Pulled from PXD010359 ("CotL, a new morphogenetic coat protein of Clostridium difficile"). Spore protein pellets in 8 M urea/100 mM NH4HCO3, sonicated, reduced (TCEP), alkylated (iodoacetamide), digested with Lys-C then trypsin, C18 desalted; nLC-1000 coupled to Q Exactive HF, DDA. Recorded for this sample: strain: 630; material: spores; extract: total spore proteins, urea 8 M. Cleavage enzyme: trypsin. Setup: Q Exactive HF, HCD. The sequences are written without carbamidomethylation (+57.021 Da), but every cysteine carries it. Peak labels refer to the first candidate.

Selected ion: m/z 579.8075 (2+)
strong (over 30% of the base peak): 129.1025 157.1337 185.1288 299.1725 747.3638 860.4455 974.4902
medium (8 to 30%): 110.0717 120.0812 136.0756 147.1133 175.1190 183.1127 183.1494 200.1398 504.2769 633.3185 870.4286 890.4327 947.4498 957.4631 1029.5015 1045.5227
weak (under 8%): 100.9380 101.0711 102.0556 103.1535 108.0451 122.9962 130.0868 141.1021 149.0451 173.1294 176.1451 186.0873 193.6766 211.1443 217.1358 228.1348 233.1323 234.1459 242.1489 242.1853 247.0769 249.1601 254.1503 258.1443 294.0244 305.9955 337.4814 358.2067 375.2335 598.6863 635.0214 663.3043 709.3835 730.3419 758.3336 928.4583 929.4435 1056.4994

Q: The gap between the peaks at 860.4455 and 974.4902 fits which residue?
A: The gap amounts to 114.0447; the matching residue is asparagine (N) at residue mass 114.0429.

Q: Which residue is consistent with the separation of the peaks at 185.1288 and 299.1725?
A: The residue matching the gap of 114.0437 is asparagine (N), residue mass 114.0429.

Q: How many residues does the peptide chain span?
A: Length: 10 residues.

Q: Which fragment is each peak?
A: 747.3638 -> y6, 974.4902 -> y8, 299.1725 -> b3, 157.1337 -> a2, 860.4455 -> y7, 185.1288 -> b2, 200.1398 -> NI-CO internal, 504.2769 -> y4, 633.3185 -> y5, 175.1190 -> y1, 1045.5227 -> y9, 957.4631 -> y8-NH3, 730.3419 -> y6-NH3, 375.2335 -> y3, 186.0873 -> AN internal, 102.0556 -> Imm-E, 228.1348 -> NI internal, 358.2067 -> y3-NH3

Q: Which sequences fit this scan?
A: LANINEESIR (firm, 99%)

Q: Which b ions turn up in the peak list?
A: b2 and b3.

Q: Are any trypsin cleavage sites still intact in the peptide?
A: None.